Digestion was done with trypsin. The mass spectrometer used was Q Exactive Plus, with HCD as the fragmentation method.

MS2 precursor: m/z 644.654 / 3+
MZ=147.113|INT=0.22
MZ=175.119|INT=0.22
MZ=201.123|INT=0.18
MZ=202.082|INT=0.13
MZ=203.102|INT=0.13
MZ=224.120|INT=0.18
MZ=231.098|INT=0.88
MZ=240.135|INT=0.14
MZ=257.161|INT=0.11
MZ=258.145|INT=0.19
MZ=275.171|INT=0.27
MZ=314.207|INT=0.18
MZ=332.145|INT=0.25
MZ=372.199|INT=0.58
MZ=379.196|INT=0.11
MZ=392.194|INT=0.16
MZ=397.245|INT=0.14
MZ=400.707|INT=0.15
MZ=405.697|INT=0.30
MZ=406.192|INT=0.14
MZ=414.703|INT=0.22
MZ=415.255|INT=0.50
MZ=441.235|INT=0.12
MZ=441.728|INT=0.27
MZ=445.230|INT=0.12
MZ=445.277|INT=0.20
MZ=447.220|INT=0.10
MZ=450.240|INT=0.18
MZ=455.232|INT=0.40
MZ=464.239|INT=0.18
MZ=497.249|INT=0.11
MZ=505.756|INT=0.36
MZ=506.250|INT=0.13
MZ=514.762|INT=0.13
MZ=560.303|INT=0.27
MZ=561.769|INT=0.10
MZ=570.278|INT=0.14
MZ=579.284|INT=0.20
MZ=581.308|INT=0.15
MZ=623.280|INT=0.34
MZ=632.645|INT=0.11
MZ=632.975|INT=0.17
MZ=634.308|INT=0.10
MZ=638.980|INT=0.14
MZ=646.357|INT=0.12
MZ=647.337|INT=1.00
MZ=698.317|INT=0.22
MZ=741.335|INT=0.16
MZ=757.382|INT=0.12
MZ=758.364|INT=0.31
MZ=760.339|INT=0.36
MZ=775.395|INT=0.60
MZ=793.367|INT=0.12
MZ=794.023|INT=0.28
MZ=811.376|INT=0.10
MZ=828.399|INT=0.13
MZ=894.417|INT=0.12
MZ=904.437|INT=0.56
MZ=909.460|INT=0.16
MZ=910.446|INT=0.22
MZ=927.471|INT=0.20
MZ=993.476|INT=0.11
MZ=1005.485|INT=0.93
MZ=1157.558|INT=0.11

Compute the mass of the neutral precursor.
Multiplying (m/z − 1.00728) by 3 gives a neutral mass of 1930.940 Da.

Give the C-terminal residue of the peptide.
Lysine (K)

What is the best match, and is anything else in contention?
1. QKEHASFVTEQSDAVQK (prob. 99%)

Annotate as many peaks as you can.
647.337 = y6, 1005.485 = y9, 231.098 = int(TE), 775.395 = y7, 904.437 = y8, 455.232 = b8-H2O 2+, 505.756 = b9-H2O 2+, 758.364 = y7-NH3, 405.697 = b7-H2O 2+, 275.171 = y2, 560.303 = y5, 147.113 = y1, 910.446 = b8-NH3, 414.703 = b7 2+, 445.277 = y4, 927.471 = b8, 579.284 = b10 2+, 258.145 = y2-NH3, 464.239 = b8 2+, 201.123 = int(VT), 909.460 = b8-H2O, 406.192 = b7-NH3 2+, 570.278 = b10-H2O 2+, 638.980 = prec-NH3 3+, 240.135 = b2-NH3, 203.102 = int(TE-CO), 828.399 = b7, 506.250 = b9-NH3 2+, 514.762 = b9 2+, 757.382 = y7-H2O, 1157.558 = b10, 257.161 = b2, 379.196 = y7-H2O 2+, 634.308 = b11-H2O 2+, 811.376 = b7-NH3

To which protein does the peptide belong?
Golgin-245 (Golgin245, Q9W1R3), residues 1220 to 1236.

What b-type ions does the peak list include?
b2, b7, b8, b9 and b10.